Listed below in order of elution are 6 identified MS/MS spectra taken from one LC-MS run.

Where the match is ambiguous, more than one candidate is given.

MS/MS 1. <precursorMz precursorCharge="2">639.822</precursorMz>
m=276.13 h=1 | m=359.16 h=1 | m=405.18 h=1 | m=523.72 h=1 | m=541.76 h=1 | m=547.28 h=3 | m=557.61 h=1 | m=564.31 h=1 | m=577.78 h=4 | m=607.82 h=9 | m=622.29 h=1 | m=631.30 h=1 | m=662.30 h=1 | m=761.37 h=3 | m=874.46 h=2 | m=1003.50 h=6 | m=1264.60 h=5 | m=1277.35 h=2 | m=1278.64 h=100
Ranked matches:
1. M[Oxidation]KEIVDRDEK [0.90]
Protein: Threonine--tRNA ligase (thrS, B8GZS7)
Matched peaks: 1278.64 (parent+), 607.82 (parent-CH4SO++), 547.28 (y4+), 761.37 (y6+), 874.46 (y7+), 276.13 (b2+), 631.30 (parent-NH3++), 405.18 (b3+), 662.30 (y5+)

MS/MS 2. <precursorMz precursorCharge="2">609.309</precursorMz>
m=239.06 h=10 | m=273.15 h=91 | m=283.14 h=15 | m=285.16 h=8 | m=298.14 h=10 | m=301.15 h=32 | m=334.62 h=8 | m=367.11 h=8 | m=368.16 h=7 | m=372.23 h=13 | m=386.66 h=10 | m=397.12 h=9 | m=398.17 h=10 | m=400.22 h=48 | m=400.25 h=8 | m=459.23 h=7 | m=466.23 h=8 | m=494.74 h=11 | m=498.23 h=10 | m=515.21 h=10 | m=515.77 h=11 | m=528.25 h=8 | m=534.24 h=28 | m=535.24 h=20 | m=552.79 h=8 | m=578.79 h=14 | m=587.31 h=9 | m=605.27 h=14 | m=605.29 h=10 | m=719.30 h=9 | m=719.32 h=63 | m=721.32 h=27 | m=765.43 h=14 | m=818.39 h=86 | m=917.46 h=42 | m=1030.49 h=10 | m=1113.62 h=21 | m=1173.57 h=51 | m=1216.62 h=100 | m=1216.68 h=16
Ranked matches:
1. SGGVVVNAQC[Carbamidomethyl]AR [0.90]
Protein: OAR protein (CCNA_00776, A0A0H3C5J4)
Matched peaks: 273.15 (a4+), 818.39 (y7+), 719.32 (y6+), 400.22 (b5+), 917.46 (y8+), 301.15 (b4+), 534.24 (y4+), 535.24 (y4+ isotope), 283.14 (b4-H2O+), 605.29 (y5+), 285.16 (int. VNA), 459.23 (y8++)

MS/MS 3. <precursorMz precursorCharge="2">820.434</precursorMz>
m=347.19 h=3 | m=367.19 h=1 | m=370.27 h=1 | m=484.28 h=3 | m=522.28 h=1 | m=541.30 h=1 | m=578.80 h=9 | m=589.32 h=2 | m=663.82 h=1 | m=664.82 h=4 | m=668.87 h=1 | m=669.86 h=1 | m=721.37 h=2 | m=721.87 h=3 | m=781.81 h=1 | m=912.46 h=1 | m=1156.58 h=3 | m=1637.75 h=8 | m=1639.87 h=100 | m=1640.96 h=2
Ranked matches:
1. VVIGDGPQREELAEK [0.90]
Protein: GT1-family glycosyltransferase (CCNA_03455, A0A0H3CEZ7)
Matched peaks: 1639.87 (parent+), 578.80 (y10++), 664.82 (y12++), 1156.58 (y10+), 484.28 (b5+), 347.19 (y3+), 721.37 (y13++), 589.32 (y5+), 541.30 (b6+)

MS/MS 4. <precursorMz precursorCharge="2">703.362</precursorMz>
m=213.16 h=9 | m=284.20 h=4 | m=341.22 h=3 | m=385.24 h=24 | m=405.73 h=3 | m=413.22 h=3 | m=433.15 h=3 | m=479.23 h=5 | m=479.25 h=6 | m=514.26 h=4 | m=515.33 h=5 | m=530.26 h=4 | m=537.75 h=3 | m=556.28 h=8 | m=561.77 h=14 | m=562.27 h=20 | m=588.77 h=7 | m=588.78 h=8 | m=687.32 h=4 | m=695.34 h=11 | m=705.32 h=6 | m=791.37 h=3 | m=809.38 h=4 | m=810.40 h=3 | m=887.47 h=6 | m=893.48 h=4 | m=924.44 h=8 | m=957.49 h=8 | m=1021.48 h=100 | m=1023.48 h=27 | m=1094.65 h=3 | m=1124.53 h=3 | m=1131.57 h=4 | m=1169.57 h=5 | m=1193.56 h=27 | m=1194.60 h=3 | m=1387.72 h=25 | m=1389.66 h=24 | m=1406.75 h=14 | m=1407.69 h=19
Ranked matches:
1. VIATPDM[Oxidation]M[Oxidation]ALVGR [0.90]
Protein: Large ribosomal subunit protein uL1 (rplA, B8H0P3)
Matched peaks: 1021.48 (y9+), 1193.56 (y11+), 385.24 (b4+), 562.27 (y10++ isotope), 561.77 (y10++), 213.16 (b2+), 924.44 (y8+), 588.77 (y11-NH3++), 515.33 (y5+), 284.20 (b3+)

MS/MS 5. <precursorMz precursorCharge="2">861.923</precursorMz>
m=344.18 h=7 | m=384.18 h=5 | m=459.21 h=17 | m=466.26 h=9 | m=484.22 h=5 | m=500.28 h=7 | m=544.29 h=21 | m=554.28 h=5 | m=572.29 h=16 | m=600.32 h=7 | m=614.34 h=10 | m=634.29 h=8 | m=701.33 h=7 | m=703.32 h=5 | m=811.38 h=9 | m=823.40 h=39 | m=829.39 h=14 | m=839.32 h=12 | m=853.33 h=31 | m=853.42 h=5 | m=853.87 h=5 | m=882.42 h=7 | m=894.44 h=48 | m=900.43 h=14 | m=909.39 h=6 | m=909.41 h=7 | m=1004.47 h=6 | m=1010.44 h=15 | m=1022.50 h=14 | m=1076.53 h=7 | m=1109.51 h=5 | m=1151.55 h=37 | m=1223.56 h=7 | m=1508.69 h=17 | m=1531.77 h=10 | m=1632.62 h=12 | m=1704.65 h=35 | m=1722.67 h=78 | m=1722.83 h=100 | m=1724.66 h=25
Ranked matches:
1. TIEDIEQAGGGWTFAK [0.99]
Protein: NAD-specific glutamate dehydrogenase GdhZ (gdhZ, A0A0H3C571)
Matched peaks: 1722.83 (parent+), 894.44 (y9+), 823.40 (y8+), 1151.55 (y11+), 544.29 (a5+), 459.21 (b4+), 1508.69 (y14+), 572.29 (b5+), 829.39 (b7+), 900.43 (b8+), 1022.50 (y10+), 466.26 (y4+), 882.42 (b8-H2O+), 701.33 (b6+), 344.18 (b3+), 554.28 (b5-H2O+)

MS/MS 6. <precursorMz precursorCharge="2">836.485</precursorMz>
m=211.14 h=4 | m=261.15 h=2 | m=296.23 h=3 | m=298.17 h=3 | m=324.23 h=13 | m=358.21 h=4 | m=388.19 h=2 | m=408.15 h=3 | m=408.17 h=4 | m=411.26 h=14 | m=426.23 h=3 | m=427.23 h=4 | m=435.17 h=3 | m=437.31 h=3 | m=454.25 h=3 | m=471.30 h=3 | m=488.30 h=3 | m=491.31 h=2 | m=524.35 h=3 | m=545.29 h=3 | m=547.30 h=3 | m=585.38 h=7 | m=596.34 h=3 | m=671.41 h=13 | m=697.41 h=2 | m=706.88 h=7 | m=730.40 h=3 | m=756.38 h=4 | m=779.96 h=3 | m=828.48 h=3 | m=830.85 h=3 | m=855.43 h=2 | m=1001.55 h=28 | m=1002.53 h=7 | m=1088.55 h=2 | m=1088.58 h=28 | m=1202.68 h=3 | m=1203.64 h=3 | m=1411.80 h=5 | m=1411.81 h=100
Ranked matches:
1. LFPLLSPSIESIEVK [0.90]
Protein: Large ribosomal subunit protein bL19 (rplS, P58167)
Matched peaks: 1411.81 (y13+), 1088.58 (y10+), 1001.55 (y9+), 411.26 (int. PLLS), 324.23 (int. PLL), 671.41 (b6+), 358.21 (b3+), 211.14 (int. PL), 471.30 (b4+), 298.17 (int. LSP), 488.30 (y4+), 697.41 (y13-H2O++)

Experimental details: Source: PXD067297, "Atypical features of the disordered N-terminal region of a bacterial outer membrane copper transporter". organism=Caulobacter vibrioides NA1000. Sample details: strain: NA1000; medium: PYE. Proteolysis was carried out with trypsin. Instrument: timsTOF Pro.